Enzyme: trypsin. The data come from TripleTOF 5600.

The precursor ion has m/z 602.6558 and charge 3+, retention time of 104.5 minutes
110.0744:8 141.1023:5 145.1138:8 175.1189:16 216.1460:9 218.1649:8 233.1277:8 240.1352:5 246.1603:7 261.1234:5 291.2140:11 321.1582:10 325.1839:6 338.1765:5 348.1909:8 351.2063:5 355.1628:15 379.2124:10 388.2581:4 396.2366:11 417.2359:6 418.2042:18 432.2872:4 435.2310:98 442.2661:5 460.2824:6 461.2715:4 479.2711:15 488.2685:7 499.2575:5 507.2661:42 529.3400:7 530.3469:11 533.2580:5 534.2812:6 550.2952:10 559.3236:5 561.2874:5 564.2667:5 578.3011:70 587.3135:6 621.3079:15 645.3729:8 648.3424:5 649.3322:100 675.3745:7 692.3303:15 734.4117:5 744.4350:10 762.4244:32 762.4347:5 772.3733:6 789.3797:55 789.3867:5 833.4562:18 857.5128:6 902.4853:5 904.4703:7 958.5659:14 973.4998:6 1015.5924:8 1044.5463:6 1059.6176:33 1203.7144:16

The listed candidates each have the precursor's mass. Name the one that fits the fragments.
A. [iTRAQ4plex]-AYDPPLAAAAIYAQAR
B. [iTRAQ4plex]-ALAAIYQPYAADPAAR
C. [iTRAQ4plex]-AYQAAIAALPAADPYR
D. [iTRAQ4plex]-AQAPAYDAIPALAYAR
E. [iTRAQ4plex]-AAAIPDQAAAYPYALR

C, that is, [iTRAQ4plex]-AYQAAIAALPAADPYR. A count of matched b and y ions gives 4 for A, 3 for B, 16 for C, 3 for D and 2 for E.

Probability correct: 99%
Annotated peaks: b(5) 649.3322, y(3) 435.2310, b(4) 578.3011, b(3) 507.2661, b(6) 762.4244, y(3)-NH3 418.2042, b(7) 833.4562, y(1) 175.1189, y(5) 621.3079, y(6) 692.3303, a(3) 479.2711, int. PAAD 355.1628, y(2)-NH3 321.1582, b(2) 379.2124, b(1) 216.1460, int. PY-CO 233.1277, y(7)-NH3 772.3733, y(10) 1044.5463, y(9) 973.4998, y(8) 902.4853, y(2) 338.1765, y(7) 789.3867, int. PAA 240.1352, int. PY 261.1234, b(4)-NH3 561.2874